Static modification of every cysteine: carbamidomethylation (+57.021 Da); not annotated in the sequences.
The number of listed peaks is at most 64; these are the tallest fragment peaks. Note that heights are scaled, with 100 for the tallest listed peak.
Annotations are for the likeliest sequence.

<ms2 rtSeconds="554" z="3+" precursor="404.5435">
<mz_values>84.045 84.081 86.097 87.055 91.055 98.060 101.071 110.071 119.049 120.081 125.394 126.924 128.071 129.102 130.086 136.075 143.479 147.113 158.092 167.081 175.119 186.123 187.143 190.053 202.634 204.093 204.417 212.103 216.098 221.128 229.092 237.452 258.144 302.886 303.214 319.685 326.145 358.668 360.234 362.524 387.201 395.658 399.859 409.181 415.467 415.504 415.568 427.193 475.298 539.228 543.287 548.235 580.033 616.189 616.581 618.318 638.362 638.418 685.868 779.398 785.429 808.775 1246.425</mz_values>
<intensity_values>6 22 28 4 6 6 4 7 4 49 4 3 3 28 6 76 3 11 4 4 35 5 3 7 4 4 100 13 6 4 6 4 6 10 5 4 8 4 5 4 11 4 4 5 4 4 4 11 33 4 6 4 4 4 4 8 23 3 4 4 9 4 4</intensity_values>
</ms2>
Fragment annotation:
84.081	imm. K-17
87.055	imm. N
120.081	imm. F
136.075	imm. Y
158.092	y1-17
175.119	y1
202.634	y3^2
212.103	b2
216.098	int NT
229.092	int NN
303.214	y2
319.685	y5^2
326.145	b3
409.181	b4-18
427.193	b4
475.298	y4
638.362	y5
785.429	y6
Sequence: PNNTFYATKR
Reliability: secure, 99%
Molecular formula: C54H82N16O16
Precursor mass error: -0.7 ppm
Intensity explained: 47%
Bond coverage: 8 of 9
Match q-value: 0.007
Source protein: Stress-70 protein, mitochondrial (Hspa9, P38647)
Location: 113-122
Neutral mass: 1210.609 Da

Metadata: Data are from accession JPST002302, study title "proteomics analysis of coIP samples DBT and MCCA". The sample under study is from Mus musculus. Experimental condition: genotype: wild type; treatment: IgG control pull-down. Enzyme: trypsin. MS instrument: Q Exactive | fragmentation: HCD.